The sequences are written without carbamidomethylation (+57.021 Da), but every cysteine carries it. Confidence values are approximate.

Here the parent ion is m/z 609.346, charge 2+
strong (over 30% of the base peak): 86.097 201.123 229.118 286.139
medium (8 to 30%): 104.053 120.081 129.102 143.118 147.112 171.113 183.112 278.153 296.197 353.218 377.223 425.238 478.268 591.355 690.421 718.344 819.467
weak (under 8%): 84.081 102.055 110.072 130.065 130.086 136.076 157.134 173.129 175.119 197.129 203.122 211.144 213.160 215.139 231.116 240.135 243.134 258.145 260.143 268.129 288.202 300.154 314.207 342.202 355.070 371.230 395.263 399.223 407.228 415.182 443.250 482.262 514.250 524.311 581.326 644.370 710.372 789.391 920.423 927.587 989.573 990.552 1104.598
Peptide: LDGLEVLTVMK
Est. probability: 0.99
Theoretical neutral mass: 1216.6737 Da
Share of listed intensity explained: 75%
Bond coverage: 10 of 10
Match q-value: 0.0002
Protein match: Two-component system, NtrC family, nitrogen regulation response regulator NtrX (SAMN04488557_4015, A0A1I7NWG6)
Neutral mass: 1216.677 Da
Residues whose order the peaks leave open: none
Assignments: [(84.081, "imm(K-NH3)"), (86.097, "imm(L/I)"), (102.055, "imm(E)"), (104.053, "imm(M)"), (129.102, "y1-H2O+"), (130.086, "y1-NH3+"), (143.118, "int(GL-CO)"), (147.112, "y1+"), (171.113, "int(GL)"), (197.129, "int(LT-H2O)"), (201.123, "a2+"), (203.122, "int(VM-CO)"), (213.160, "int(VL)"), (215.139, "int(LT)"), (229.118, "b2+"), (231.116, "int(VM)"), (243.134, "int(LE)"), (258.145, "a3+"), (260.143, "y2-H2O+"), (268.129, "b3-H2O+"), (278.153, "y2+"), (286.139, "b3+"), (296.197, "int(VLT-H2O)"), (300.154, "int(GLE)"), (314.207, "int(VLT)"), (342.202, "int(LEV)"), (371.230, "a4+"), (377.223, "y3+"), (399.223, "b4+"), (415.182, "int(DGLE)"), (443.250, "int(EVLT)"), (478.268, "y4+"), (591.355, "y5+"), (690.421, "y6+"), (819.467, "y7+"), (989.573, "y9+"), (1104.598, "y10+")]

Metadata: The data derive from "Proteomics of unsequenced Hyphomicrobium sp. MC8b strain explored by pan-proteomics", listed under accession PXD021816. Biological source: Hyphomicrobium sp. MC8b. Conditions of this sample: strain: MC8b; material: cells; medium: mineral minimal medium; time: exponential phase; genome: PRJEB40967. Digestion protease: trypsin. The data come from Q Exactive HF.